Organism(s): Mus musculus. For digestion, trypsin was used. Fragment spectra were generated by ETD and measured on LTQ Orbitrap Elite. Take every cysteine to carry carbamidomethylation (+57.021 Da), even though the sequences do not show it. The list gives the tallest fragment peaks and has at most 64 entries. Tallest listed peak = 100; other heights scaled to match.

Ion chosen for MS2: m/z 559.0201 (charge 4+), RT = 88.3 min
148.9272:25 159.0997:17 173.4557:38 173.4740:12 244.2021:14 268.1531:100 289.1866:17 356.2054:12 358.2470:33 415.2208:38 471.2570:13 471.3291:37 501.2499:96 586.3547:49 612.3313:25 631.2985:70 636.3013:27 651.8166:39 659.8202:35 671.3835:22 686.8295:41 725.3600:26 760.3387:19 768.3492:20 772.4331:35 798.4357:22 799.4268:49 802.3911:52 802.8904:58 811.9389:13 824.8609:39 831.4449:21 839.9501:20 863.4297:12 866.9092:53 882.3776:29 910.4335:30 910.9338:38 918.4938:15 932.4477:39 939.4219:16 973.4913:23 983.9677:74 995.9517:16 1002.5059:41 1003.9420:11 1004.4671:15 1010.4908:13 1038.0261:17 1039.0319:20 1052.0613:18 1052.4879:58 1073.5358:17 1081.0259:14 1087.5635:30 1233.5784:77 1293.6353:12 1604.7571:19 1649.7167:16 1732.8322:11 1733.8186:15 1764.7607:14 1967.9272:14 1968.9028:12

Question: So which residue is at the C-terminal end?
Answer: Lysine, symbol K.

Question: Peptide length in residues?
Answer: The peptide has 19 residues.

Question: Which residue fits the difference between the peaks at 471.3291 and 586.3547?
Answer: Subtraction gives 115.0256, which matches the residue mass of aspartate (D) (115.0269).

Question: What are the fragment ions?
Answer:
268.1531,z2 +HK
415.2208,z3 +F
631.2985,z5 +ES
501.2499,z8++ +DVR
651.8166,z11++ +SVD
760.3387,z13++ +GC
824.8609,z14++ +E
882.3776,z15++ +D
995.9517,z17++ +NL
244.2021,c2 +LL
358.2470,c3 +N
471.3291,c4 +L
586.3547,c5 +D
772.4331,c7 +EG
932.4477,c8 +C
1233.5784,c11 +SVD
802.3911,c14++ +DVR
1732.8322,c15 +E
866.9092,c15++
910.4335,c16++ +S
983.9677,c17++ +F
1052.4879,c18++ +H
1002.5059,z8+H
1649.7167,z14+H
1764.7607,z15+H
802.8904,c14++ iso1
910.9338,c16++ iso1

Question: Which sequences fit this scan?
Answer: {"LLNLDEGCSVDDVRESFHK": 0.99}